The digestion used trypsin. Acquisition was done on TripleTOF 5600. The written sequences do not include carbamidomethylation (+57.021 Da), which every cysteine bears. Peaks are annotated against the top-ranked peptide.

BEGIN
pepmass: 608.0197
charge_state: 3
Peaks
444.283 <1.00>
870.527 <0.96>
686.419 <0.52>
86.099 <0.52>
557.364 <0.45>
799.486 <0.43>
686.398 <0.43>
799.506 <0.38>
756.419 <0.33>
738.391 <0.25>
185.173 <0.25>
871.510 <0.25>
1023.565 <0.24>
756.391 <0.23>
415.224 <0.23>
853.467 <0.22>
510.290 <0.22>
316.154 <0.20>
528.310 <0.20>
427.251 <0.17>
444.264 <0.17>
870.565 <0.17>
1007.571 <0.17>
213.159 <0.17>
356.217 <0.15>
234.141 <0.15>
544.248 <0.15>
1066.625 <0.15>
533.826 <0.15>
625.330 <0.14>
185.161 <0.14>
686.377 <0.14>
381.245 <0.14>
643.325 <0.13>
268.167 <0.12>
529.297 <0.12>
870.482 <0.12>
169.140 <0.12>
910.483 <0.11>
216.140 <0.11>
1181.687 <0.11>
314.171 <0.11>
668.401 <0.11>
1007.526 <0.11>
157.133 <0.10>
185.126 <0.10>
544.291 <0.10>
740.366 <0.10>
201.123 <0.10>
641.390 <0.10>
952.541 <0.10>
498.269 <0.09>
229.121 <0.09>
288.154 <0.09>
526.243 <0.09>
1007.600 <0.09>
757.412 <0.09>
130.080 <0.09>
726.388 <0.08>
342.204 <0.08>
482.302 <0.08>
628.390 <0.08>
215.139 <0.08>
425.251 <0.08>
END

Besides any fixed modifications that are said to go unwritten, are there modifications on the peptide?
No, none.

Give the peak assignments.
- y2, 234.141
- y4, 444.283
- y5, 557.364
- y6, 686.398
- y7, 799.486
- y8, 870.527
- y10 2+, 533.826
- y11, 1181.687
- b2, 213.159
- b4, 415.224
- b5, 528.310
- b6, 641.390
- b7, 756.419
- b8, 853.467
- b9, 952.541
- b10, 1023.565
- y4-NH3, 427.251
- y6-H2O, 668.401
- b5-H2O, 510.290
- b7-H2O, 738.391
- internal AL-CO, 157.133
- internal AL, 185.126
- internal LS, 201.123
- internal PVA, 268.167
- internal ALE, 314.171
- internal DII, 342.204
- internal LEI, 356.217
- imm. L/I, 86.099

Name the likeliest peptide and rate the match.
LVSDIIDPVALEIPLSK
ID confidence: 99%
Lower-ranked matches: none in contention

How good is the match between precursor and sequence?
The calculated m/z is 608.0239, so the error is -6.9 ppm.

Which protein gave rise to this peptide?
Telomere-associated protein RIF1 (RIF1, Q5UIP0), residues 2399 to 2415.